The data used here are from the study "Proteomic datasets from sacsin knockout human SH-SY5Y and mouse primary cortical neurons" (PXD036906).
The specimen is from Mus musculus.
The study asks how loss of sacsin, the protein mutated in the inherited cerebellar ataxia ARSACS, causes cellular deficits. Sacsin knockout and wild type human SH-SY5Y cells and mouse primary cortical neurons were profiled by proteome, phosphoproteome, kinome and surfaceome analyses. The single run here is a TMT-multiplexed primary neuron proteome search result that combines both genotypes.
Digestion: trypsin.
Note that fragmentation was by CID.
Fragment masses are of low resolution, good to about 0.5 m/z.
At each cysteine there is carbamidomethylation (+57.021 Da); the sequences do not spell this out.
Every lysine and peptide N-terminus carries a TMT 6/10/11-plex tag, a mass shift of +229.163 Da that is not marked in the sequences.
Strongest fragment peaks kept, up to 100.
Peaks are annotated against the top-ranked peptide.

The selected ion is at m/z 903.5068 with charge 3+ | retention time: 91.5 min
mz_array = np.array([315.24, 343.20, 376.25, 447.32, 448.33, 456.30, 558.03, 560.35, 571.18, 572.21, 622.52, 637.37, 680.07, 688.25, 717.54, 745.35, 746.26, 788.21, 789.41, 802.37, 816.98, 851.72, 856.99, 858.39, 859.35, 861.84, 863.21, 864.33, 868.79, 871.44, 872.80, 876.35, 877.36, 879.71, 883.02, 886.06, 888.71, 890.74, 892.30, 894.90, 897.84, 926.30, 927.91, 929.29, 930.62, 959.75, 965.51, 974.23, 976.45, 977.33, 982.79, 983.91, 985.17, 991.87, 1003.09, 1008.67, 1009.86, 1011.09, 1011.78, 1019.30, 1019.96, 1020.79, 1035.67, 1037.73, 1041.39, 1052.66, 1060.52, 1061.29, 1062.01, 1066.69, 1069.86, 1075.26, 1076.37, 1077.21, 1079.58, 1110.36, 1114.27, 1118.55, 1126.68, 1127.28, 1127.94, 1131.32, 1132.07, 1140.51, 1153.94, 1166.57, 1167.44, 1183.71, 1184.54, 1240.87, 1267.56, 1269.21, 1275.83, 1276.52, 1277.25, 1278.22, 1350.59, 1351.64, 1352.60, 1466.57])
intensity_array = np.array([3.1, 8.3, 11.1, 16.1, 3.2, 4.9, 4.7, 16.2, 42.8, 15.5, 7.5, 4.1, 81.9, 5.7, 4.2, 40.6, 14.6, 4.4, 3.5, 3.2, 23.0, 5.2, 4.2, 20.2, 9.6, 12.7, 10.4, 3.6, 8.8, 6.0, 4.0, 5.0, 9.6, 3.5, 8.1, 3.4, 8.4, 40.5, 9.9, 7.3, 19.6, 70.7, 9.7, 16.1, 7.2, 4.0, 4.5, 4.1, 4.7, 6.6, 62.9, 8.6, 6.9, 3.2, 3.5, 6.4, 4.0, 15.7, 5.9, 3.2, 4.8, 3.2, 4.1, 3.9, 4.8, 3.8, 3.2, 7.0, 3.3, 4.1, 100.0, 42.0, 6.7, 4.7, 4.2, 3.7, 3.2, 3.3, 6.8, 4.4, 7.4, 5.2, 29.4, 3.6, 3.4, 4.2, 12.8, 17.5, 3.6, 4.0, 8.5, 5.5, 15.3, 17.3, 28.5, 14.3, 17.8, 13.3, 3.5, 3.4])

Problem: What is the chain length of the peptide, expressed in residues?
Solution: Its length is 17 residues.

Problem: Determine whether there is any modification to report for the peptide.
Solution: No, nothing to report.

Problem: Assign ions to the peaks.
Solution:
- 376.25: y1
- 447.32: y2
- 560.35: y3
- 688.25: y4
- 745.35: y5
- 858.39: y6
- 929.29: y7
- 1350.59: y10
- 976.45: y13^2
- 1069.86: y14^2
- 1183.71: y16^2
- 343.20: b1
- 456.30: b2
- 571.18: b3
- 680.07: b7^2
- 816.98: b9^2
- 890.74: b10^2
- 926.30: b11^2
- 982.79: b12^2
- 1011.09: b13^2
- 1075.26: b14^2
- 1132.07: b15^2
- 1167.44: b16^2
- 448.33: y2 isotope
- 572.21: b3 isotope
- 746.26: y5 isotope
- 859.35: y6 isotope
- 1351.64: y10 isotope

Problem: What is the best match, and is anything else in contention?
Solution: IIDWKEDCNFALGQLAK [firm]

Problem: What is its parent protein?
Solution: DIS3-like exonuclease 2 (Dis3l2, Q8CI75), residues 303 to 319.

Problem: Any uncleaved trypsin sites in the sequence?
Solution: Missed cleavages: 1; C-terminal to K5.

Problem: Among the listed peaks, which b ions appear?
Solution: b1, b2, b3, b7, b9, b10, b11, b12, b13, b14, b15 and b16.

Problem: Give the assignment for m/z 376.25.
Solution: For m/z 376.25, the assignment is y1: the last residue (K), charge 1+.